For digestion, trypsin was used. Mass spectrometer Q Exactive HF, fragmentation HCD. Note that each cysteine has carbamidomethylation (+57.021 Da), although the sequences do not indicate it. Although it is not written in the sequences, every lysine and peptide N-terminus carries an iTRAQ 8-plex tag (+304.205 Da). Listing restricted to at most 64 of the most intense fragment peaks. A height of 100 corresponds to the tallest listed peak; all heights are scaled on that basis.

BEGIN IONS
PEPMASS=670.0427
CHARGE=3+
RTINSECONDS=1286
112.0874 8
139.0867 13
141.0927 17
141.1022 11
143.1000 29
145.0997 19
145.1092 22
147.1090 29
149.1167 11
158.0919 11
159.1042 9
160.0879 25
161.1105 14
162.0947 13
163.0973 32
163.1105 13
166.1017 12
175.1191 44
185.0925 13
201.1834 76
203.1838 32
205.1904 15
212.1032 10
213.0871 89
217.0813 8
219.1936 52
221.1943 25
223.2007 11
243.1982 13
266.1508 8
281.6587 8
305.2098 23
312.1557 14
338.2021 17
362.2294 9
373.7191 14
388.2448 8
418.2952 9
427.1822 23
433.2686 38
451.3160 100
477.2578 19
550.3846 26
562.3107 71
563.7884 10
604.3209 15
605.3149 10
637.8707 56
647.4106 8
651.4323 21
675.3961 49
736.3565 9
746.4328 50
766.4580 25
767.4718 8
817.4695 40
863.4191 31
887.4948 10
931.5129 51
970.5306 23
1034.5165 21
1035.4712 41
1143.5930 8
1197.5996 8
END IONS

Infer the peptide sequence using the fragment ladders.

Precursor: m/z 670.0427; charge: 3+; neutral mass: 2007.106 Da.

y ions: C-terminus first, starting mass water plus a proton (19.018):
y1 451.3160: +432.2982 = K(+304.21)
y2 550.3846: +99.0686 = V
y3 651.4323: +101.0477 = T
y4 766.4580: +115.0257 = D
Last y ion to whole peptide (MH+): 1241.66 = a gap, left open

For the b series, read from the N-terminus and start from a proton (1.007):
b1 433.2686: +432.2613 = Q with the terminal +304.21
b2 562.3107: +129.0421 = E
b3 675.3961: +113.0854 = L/I
b4 746.4328: +71.0367 = A
b5 817.4695: +71.0367 = A
b6 931.5129: +114.0434 = N
b8 1143.5930: +212.0801 = tentatively D + P, order unknown

Between the cleavages of b 1143.5930 and y 766.4580, by the precursor mass: 99.07 = V

From these steps alone: QELAAN<212.0801>VDTVK. Mass does not tell L from I, so L stands for either.

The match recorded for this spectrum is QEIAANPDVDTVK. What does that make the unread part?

PD accounts for the 212.0801 gap (calc. 212.080).
The whole peptide comes to 2007.110 Da, against 2007.106 measured.

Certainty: almost certain, 99%
Ions assigned: y(1) = 451.32 | b(2) = 562.31 | b(6) = 931.51 | b(4) = 746.43 | b(3) = 675.40 | b(5) = 817.47 | b(1) = 433.27 | y(2) = 550.38 | y(4) = 766.46 | internal PDVD = 427.18 | cleaved tag = 305.21 | y(3) = 651.43 | internal PDV = 312.16 | b(8) = 1143.59